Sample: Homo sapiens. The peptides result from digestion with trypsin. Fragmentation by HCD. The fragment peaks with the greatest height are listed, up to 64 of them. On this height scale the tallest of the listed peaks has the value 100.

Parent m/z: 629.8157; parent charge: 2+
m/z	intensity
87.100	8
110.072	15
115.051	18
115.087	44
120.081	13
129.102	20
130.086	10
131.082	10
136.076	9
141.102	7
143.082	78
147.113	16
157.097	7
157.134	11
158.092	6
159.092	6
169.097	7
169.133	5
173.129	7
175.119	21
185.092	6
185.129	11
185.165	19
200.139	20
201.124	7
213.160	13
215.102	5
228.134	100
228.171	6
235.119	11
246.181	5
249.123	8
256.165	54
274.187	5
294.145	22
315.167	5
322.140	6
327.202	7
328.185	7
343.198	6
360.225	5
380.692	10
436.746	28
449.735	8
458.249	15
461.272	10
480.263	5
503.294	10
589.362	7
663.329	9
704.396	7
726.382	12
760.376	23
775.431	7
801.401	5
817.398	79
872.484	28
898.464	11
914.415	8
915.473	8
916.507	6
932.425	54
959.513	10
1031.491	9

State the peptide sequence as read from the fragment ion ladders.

The precursor, m/z 629.8157 with charge state 2+, has neutral mass 1257.617 Da.

y ions, from the C-terminus, starting at water plus a proton (19.018):
y1 175.119: +156.101 = R
y2 274.187: +99.068 = V
y4 503.294: +229.107 = maybe Q + T; order not shown
y5 663.329: +160.035 = C(+57.02)
y6 760.376: +97.047 = P
y7 817.398: +57.022 = G
y8 932.425: +115.027 = D
y9 1031.491: +99.066 = V
Mass difference, last y ion to MH+: 227.13 = maybe A + R, or L/I + N, or Q + V; order not shown

b series, N-terminal end first, starting from the mass of a proton (1.007):
b? 115.051: +114.044 = possibly N, or G + G
b? 228.134: +113.083 = L/I
b? 327.202: +99.068 = V

From these steps alone: <114.044>LVDGPC(cam)<229.107>VR. L = Leu or Ile.

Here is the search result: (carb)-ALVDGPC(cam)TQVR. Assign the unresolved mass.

- (carb)-A: calculated 114.043, observed 114.044
- TQ: calculated 229.106, observed 229.107
The whole peptide comes to 1257.614 Da, against 1257.617 measured.

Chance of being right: 0.99
What each peak is:
b2 228.134
y7 817.398
y8 932.425
y6 760.376
y1 175.119
a2 200.139
b1 115.051
y4 503.294
y6(2+) 380.692
y5 663.329
y9 1031.491
y8-H2O 914.415
int LVD 328.185
b3 327.202
y1-NH3 158.092
y2 274.187